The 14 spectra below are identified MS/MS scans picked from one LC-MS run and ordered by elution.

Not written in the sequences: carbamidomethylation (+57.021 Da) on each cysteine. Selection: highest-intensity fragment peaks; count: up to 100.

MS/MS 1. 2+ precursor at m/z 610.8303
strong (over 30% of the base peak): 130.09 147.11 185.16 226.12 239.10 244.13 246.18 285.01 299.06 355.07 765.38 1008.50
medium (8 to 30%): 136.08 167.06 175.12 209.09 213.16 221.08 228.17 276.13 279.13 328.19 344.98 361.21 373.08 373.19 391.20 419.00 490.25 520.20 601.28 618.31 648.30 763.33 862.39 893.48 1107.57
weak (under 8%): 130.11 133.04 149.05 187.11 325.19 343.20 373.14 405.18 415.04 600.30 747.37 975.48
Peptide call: LVDKFQEDVK [0.99]
What each peak is: 130.09 [y1-NH3], 147.11 [y1], 185.16 [a2], 213.16 [b2], 228.17 [y2-H2O], 244.13 [int. DK], 246.18 [y2], 276.13 [int. FQ], 328.19 [b3], 343.20 [y3-H2O], 361.21 [y3], 373.14 [int. QED], 391.20 [int. DKF], 405.18 [int. FQE], 490.25 [y4], 520.20 [int. FQED], 600.30 [y5-H2O], 601.28 [y5-NH3], 618.31 [y5], 747.37 [y6-H2O], 765.38 [y6], 893.48 [y7], 975.48 [b8], 1008.50 [y8], 1107.57 [y9]

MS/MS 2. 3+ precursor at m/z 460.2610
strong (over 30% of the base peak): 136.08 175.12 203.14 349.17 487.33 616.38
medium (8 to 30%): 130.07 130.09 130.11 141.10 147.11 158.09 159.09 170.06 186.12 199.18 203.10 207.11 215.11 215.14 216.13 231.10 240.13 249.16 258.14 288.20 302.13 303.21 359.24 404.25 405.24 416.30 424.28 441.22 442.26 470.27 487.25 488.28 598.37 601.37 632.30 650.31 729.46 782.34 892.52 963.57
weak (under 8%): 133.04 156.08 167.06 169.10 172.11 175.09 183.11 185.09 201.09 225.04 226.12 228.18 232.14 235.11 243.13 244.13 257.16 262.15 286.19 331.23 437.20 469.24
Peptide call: GKTEAYLEAIRK [0.99]
What each peak is: 130.09 [y1-NH3], 136.08 [imm Y], 147.11 [y1], 169.10 [b2-NH3], 186.12 [b2], 244.13 [b5(2+)], 286.19 [y2-NH3], 302.13 [int. TEA], 303.21 [y2], 416.30 [y3], 469.24 [b5-H2O], 470.27 [int. EAIR], 487.25 [b5], 487.33 [y4], 598.37 [y5-H2O], 616.38 [y5], 632.30 [b6-H2O], 650.31 [b6], 729.46 [y6], 892.52 [y7], 963.57 [y8]

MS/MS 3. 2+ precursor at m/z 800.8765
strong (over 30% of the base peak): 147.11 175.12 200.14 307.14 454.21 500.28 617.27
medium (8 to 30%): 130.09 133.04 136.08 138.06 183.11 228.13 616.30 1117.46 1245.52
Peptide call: NLKQDQAGEYFCK [0.99]
What each peak is: 130.09 [y1-NH3], 133.04 [imm C(cam)], 136.08 [imm Y], 147.11 [y1], 200.14 [a2], 228.13 [b2], 307.14 [y2], 454.21 [y3], 617.27 [y4], 1117.46 [y9], 1245.52 [y10]

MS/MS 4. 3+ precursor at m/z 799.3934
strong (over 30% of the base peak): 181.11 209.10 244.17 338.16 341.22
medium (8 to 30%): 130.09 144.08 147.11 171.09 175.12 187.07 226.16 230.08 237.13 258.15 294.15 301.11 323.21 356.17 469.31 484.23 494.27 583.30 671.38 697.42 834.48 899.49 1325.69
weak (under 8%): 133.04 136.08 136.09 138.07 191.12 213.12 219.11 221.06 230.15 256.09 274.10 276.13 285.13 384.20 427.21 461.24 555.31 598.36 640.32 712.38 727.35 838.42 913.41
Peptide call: HAFAGVGSGESASGEAFHVEKPPK [0.99]
What each peak is: 130.09 [y1-NH3], 147.11 [y1], 181.11 [a2], 187.07 [int. GE], 191.12 [int. AF-CO], 209.10 [b2], 219.11 [int. AF], 226.16 [y2-H2O], 230.15 [int. EK-CO], 237.13 [int. HV], 244.17 [y2], 256.09 [int. SGE-H2O], 258.15 [int. EK], 274.10 [int. SGE], 276.13 [int. FAG], 285.13 [int. FH], 323.21 [y3-H2O], 338.16 [b3-H2O], 341.22 [y3], 356.17 [b3], 384.20 [int. FHV], 427.21 [b4], 469.31 [y4], 484.23 [b5], 494.27 [int. HVEK], 555.31 [a6], 583.30 [b6], 598.36 [y5], 640.32 [b7], 697.42 [y6], 727.35 [b8], 834.48 [y7], 913.41 [b10], 1325.69 [y12]

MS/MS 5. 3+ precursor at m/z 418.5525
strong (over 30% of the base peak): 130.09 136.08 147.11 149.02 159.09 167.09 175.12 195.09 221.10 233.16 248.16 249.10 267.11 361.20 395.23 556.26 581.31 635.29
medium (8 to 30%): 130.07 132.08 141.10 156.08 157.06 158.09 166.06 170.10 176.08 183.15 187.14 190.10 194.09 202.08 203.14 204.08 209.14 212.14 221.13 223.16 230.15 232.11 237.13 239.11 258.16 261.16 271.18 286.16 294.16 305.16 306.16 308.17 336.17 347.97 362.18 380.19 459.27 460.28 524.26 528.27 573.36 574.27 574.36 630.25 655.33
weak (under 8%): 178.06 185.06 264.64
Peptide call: EHIGHVWFTK [0.99]
What each peak is: 130.09 [y1-NH3], 147.11 [y1], 159.09 [imm W], 230.15 [y2-H2O], 239.11 [a2], 248.16 [y2], 249.10 [b2-H2O], 267.11 [b2], 294.16 [int. GHV], 308.17 [int. HIG], 362.18 [b3-H2O], 380.19 [b3], 395.23 [y3], 556.26 [b5-H2O], 574.27 [b5], 581.31 [y4], 655.33 [b6-H2O]

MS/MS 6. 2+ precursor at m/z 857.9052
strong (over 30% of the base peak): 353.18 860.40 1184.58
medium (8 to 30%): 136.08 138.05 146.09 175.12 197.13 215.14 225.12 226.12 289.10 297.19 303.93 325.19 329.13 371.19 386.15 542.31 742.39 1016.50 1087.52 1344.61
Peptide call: ELQCPAGVPCQQTAR [0.90]
What each peak is: 175.12 [y1], 197.13 [int. VP], 215.14 [a2], 225.12 [b2-H2O], 226.12 [int. PAG], 289.10 [int. QC], 325.19 [int. PAGV], 329.13 [int. CPA], 353.18 [b3-H2O], 371.19 [b3], 386.15 [int. QCP], 860.40 [y7], 1016.50 [y9], 1087.52 [y10], 1184.58 [y11], 1344.61 [y12]

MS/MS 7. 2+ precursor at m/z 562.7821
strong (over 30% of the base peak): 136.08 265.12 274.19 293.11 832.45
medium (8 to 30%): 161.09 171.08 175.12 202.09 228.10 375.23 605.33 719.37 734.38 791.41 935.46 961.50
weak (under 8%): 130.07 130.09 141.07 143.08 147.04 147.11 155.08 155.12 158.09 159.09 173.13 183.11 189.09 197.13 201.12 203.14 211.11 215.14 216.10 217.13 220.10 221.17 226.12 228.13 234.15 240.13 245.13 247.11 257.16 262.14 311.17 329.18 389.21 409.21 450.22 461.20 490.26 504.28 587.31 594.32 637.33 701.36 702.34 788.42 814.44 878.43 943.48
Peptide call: YELNTETVR [0.99]
What each peak is: 136.08 [imm Y], 158.09 [y1-NH3], 173.13 [int. TV-CO], 175.12 [y1], 183.11 [int. TV-H2O], 201.12 [int. TV], 216.10 [int. NT], 228.13 [int. LN], 257.16 [y2-NH3], 265.12 [a2], 274.19 [y2], 293.11 [b2], 311.17 [int. LNT-H2O], 329.18 [int. LNT], 375.23 [y3], 504.28 [y4], 587.31 [y5-H2O], 605.33 [y5], 701.36 [y6-H2O], 702.34 [y6-NH3], 719.37 [y6], 814.44 [y7-H2O], 832.45 [y7], 943.48 [y8-H2O], 961.50 [y8]

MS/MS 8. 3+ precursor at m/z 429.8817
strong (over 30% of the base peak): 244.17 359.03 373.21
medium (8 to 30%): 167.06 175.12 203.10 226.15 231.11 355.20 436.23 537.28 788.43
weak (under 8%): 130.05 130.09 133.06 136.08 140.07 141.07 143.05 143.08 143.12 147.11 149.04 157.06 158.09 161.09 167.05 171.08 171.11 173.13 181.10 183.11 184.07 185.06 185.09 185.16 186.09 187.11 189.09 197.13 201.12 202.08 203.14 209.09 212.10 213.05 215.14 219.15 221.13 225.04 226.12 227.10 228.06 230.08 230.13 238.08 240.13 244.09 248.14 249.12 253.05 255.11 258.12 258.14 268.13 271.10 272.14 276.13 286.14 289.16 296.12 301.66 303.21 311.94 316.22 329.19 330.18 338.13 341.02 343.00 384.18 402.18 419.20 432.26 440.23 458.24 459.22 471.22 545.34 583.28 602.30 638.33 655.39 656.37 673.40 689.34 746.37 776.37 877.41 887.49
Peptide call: QFVTSSTTFNR [0.90]
What each peak is: 158.09 [y1-NH3], 175.12 [y1], 248.14 [a2], 258.12 [b2-H2O], 272.14 [y2-NH3], 276.13 [b2], 289.16 [y2], 419.20 [y3-NH3], 436.23 [y3], 458.24 [b4-H2O], 459.22 [b4-NH3], 537.28 [y4], 638.33 [y5]

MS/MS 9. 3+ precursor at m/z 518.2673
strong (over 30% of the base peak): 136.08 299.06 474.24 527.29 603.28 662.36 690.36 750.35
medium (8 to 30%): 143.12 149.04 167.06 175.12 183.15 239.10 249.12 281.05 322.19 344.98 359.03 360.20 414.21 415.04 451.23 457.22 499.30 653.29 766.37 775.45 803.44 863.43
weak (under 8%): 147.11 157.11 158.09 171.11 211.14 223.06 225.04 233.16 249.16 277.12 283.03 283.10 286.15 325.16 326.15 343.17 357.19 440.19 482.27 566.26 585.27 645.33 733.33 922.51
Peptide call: RAEGLYLFENGQR [0.99]
What each peak is: 136.08 [imm Y], 143.12 [int. GL-CO], 157.11 [y1-H2O], 158.09 [y1-NH3], 171.11 [int. GL], 175.12 [y1], 249.12 [int. FE-CO], 277.12 [int. FE], 286.15 [y2-NH3], 343.17 [y3-NH3], 357.19 [b3], 360.20 [y3], 414.21 [b4], 457.22 [y4-NH3], 474.24 [y4], 499.30 [a5], 527.29 [b5], 585.27 [y5-H2O], 603.28 [y5], 662.36 [a6], 690.36 [b6], 733.33 [y6-NH3], 750.35 [y6], 775.45 [a7], 803.44 [b7], 863.43 [y7]

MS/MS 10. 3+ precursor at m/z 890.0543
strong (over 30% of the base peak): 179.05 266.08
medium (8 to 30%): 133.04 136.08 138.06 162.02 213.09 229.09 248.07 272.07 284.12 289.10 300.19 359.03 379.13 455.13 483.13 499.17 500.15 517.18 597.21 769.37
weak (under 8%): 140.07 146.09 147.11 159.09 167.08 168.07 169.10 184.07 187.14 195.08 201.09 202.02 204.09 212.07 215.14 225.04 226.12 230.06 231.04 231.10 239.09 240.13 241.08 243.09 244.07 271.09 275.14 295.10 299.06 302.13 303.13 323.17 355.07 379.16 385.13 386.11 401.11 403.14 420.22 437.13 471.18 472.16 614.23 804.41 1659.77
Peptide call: QCNNPPPQNGGRPCWGPAAETLSC [0.90]
What each peak is: 133.04 [imm C(cam)], 159.09 [imm W], 169.10 [int. PA], 179.05 [y1], 187.14 [int. TL-CO], 201.09 [int. AE], 213.09 [int. ET-H2O], 215.14 [int. TL], 226.12 [int. PQ], 229.09 [int. NN], 231.10 [int. ET], 240.13 [int. PAA], 248.07 [y2-H2O], 266.08 [y2], 271.09 [b2-H2O], 272.07 [b2-NH3], 284.12 [int. AET-H2O], 289.10 [b2], 302.13 [int. AET], 323.17 [int. PPQ], 379.16 [y3], 385.13 [b3-H2O], 386.11 [b3-NH3], 403.14 [b3], 420.22 [int. PPPQ], 499.17 [b4-H2O], 500.15 [b4-NH3], 517.18 [b4], 597.21 [b5-NH3], 614.23 [b5]

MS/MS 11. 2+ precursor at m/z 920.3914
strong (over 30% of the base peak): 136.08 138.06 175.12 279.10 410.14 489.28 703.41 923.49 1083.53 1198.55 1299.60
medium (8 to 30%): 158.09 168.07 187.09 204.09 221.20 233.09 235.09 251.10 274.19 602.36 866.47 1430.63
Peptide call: YDMMTDCGYTISQVR [0.99]
What each peak is: 136.08 [imm Y], 158.09 [y1-NH3], 175.12 [y1], 251.10 [a2], 274.19 [y2], 279.10 [b2], 410.14 [b3], 489.28 [y4], 602.36 [y5], 703.41 [y6], 866.47 [y7], 923.49 [y8], 1083.53 [y9], 1198.55 [y10], 1299.60 [y11], 1430.63 [y12]

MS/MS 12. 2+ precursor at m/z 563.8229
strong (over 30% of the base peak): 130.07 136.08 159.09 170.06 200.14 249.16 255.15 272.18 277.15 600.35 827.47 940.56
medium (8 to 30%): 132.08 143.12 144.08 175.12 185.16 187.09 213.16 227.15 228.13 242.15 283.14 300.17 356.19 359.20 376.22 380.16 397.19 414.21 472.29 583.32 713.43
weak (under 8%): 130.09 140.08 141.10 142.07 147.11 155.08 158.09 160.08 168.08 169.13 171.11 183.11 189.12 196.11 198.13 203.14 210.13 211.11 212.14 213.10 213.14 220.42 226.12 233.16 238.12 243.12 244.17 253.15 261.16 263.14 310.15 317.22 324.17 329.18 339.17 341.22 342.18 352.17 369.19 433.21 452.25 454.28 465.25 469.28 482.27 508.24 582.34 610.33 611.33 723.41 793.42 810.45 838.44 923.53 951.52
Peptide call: WLNIQLSPR [0.99]
What each peak is: 158.09 [y1-NH3], 159.09 [imm W], 175.12 [y1], 228.13 [y4-NH3(2+)], 242.15 [int. IQ], 255.15 [y2-NH3], 272.18 [y2], 300.17 [b2], 329.18 [int. QLS], 341.22 [int. LNI], 342.18 [y3-NH3], 356.19 [int. NIQ], 359.20 [y3], 397.19 [b3-NH3], 414.21 [b3], 454.28 [y4-H2O], 469.28 [int. LNIQ], 472.29 [y4], 582.34 [y5-H2O], 583.32 [y5-NH3], 600.35 [y5], 713.43 [y6], 810.45 [y7-NH3], 827.47 [y7], 838.44 [b7-NH3], 923.53 [y8-NH3], 940.56 [y8]

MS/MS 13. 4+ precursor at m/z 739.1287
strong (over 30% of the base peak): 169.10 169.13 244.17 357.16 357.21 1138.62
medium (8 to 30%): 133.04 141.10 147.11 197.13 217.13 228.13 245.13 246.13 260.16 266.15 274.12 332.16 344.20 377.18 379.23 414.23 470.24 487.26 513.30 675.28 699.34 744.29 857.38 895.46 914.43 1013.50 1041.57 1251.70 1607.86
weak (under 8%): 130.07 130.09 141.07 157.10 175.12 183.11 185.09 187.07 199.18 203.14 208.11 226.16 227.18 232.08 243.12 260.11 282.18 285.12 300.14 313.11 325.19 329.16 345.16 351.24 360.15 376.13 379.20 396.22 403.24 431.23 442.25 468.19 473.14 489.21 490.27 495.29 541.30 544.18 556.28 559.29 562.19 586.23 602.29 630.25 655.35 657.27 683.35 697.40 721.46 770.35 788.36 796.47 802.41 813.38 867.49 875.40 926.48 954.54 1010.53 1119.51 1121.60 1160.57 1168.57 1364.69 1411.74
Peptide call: ADGSCALLSPFVQPVCLPSSAVRPAEPK [0.99]
What each peak is: 130.09 [y1-NH3], 133.04 [imm C(cam)], 147.11 [y1], 187.07 [b2], 226.16 [y2-H2O], 244.17 [y2], 313.11 [b4-H2O], 325.19 [int. VQP], 332.16 [int. SPF], 344.20 [int. PFV], 345.16 [int. CAL], 357.16 [int. PVC], 376.13 [int. GSCA], 431.23 [int. SPFV], 470.24 [int. PVCL], 473.14 [b5-H2O], 541.30 [y5], 544.18 [b6-H2O], 562.19 [b6], 657.27 [b7-H2O], 675.28 [b7], 697.40 [y6], 770.35 [b8-H2O], 788.36 [b8], 796.47 [y7], 857.38 [b9-H2O], 875.40 [b9], 954.54 [y9], 1041.57 [y10], 1119.51 [b11], 1121.60 [y11-NH3], 1138.62 [y11], 1251.70 [y12], 1411.74 [y13], 1607.86 [y15]

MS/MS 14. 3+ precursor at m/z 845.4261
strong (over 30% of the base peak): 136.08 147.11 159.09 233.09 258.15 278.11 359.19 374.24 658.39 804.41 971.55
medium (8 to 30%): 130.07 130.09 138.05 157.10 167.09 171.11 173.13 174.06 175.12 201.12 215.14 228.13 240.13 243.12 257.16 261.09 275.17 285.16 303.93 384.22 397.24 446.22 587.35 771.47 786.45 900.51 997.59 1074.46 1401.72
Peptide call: YNPTEKAESESDLVAEIANVVQK [0.90]
What each peak is: 130.09 [y1-NH3], 136.08 [imm Y], 147.11 [y1], 171.11 [int. VA], 228.13 [int. VQ], 257.16 [y2-H2O], 258.15 [y2-NH3], 261.09 [b2-NH3], 275.17 [y2], 278.11 [b2], 285.16 [int. ANV], 359.19 [int. TEK], 374.24 [y3], 384.22 [int. ANVV], 587.35 [y5], 658.39 [y6], 771.47 [y7], 900.51 [y8], 971.55 [y9]

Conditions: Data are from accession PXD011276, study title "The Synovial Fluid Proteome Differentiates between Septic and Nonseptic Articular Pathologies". The sample comes from Equus caballus. Recorded for this sample: material: synovial fluid; health: osteochondrosis; extract: ProteoMiner low-abundance protein enrichment, on-bead tryptic digest. The protease here was trypsin. Mass spectrometer: Q Exactive.